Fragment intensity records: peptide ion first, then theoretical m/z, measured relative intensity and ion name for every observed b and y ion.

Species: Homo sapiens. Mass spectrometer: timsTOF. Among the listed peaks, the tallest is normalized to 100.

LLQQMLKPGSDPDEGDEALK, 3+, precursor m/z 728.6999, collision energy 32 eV
355.234 67 b_3
428.260 100 b_7++
483.293 88 b_4
606.326 60 b_11++
614.333 36 b_5
665.294 59 y_13++
727.417 36 b_6
729.341 83 y_14++
761.368 41 y_7
785.883 41 y_15++
851.404 34 y_16++
915.433 90 y_17++
973.447 26 y_9
979.462 46 y_18++

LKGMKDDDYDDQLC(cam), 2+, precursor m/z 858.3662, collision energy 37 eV
292.133 79 y_2
420.191 76 y_3
430.248 100 b_4
535.218 91 y_4
558.343 57 b_5
673.370 72 b_6
788.397 37 b_7
813.308 82 y_6
903.424 91 b_8
1066.487 30 b_9
1181.514 57 b_10
1286.484 59 y_10
1296.541 30 b_11
1424.600 68 b_12
1537.684 37 b_13
1602.641 31 y_13

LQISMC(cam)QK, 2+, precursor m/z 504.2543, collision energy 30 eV
242.150 26 b_2
355.234 34 b_3
435.202 48 y_3
566.242 43 y_4
653.275 100 y_5
733.337 27 b_6
766.359 35 y_6
861.396 31 b_7
894.417 10 y_7

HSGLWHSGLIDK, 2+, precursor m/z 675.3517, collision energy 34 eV
262.140 75 y_2
375.224 60 y_3
395.204 91 b_4
581.283 37 b_5
632.361 73 y_6
718.342 53 b_6
769.420 52 y_7
955.500 48 y_8
975.480 100 b_9
1088.564 46 b_10
1125.605 38 y_10
1203.591 21 b_11
1212.637 27 y_11

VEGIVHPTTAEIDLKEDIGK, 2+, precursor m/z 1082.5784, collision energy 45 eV
317.218 100 y_3
432.245 73 y_4
561.288 90 y_5
802.467 60 y_7
1030.578 31 y_9
1134.579 51 b_11
1529.806 38 y_14

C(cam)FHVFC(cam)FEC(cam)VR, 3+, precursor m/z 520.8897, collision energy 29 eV
274.187 92 y_2
346.155 91 b_5++
434.218 62 y_3
445.165 47 b_3
509.218 96 y_7++
544.234 60 b_4
563.261 100 y_4
691.302 40 b_5
710.329 76 y_5
851.333 59 b_6
870.360 37 y_6
998.401 64 b_7

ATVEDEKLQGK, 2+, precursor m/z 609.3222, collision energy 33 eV
272.160 36 b_3
332.193 22 y_3
401.203 31 b_4
445.277 23 y_4
573.372 46 y_5
645.273 39 b_6
702.414 49 y_6
773.368 41 b_7
817.441 100 y_7
886.452 21 b_8
946.484 59 y_8
1014.510 19 b_9
1045.552 71 y_9
1071.532 20 b_10

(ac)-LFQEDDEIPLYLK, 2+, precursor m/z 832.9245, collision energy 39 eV
260.197 38 y_2
303.170 18 b_2
423.260 100 y_3
431.229 48 b_3
536.344 40 y_4
560.271 33 b_4
633.397 51 y_5
675.298 29 b_5
746.481 38 y_6
790.325 28 b_6
875.524 20 y_7
919.368 38 b_7
990.551 48 y_8
1032.452 21 b_8
1105.578 22 y_9
1234.620 45 y_10
1362.679 37 y_11
1405.652 23 b_11
1509.747 23 y_12